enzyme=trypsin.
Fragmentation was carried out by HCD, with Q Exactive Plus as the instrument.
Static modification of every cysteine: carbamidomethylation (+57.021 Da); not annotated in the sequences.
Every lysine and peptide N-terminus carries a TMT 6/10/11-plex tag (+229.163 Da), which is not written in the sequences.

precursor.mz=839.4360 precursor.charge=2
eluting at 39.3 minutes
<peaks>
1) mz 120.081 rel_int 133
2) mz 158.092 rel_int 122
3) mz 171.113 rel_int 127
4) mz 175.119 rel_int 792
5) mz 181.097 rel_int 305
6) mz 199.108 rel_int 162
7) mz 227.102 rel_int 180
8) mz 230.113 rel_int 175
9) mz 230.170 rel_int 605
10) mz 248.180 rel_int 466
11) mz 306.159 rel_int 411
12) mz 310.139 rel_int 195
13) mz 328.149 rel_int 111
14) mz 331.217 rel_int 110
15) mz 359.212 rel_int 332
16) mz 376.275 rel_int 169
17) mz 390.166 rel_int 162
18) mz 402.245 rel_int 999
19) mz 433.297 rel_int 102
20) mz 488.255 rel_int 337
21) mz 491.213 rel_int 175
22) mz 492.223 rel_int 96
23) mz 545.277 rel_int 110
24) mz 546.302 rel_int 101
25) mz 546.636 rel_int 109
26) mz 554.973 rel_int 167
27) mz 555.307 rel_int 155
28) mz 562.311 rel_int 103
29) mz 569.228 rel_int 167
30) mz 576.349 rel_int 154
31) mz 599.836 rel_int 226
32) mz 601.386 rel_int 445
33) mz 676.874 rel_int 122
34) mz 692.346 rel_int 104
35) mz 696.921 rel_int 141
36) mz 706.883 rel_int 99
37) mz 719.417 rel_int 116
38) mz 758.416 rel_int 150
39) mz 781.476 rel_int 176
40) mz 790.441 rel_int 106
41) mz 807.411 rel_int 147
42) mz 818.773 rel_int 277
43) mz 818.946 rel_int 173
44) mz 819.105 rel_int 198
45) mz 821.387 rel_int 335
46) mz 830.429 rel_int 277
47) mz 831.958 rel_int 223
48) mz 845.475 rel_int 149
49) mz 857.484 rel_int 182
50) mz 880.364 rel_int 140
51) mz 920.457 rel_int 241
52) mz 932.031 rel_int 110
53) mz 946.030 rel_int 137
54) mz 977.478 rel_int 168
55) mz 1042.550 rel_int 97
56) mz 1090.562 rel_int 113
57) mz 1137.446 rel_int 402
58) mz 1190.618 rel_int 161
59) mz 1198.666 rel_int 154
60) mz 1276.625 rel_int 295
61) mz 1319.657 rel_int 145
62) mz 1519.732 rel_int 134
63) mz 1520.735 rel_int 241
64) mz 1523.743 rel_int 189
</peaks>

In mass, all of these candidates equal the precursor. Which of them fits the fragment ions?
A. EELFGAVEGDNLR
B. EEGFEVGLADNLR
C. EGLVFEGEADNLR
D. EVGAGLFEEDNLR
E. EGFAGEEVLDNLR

B (EEGFEVGLADNLR). b and y ions with a match: 7 for A, 15 for B, 6 for C, 5 for D and 5 for E.

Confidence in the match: confident, 99%
Labelled peaks: 120.081 imm(F), 158.092 y1-NH3, 175.119 y1, 230.170 intact tag, 331.217 a1, 359.212 b1, 402.245 y3, 488.255 b2, 545.277 b3, 692.346 b4, 758.416 y7, 821.387 b5, 830.429 precursor-H2O++, 857.484 y8, 920.457 b6, 977.478 b7, 1090.562 b8, 1190.618 y11, 1276.625 b10, 1319.657 y12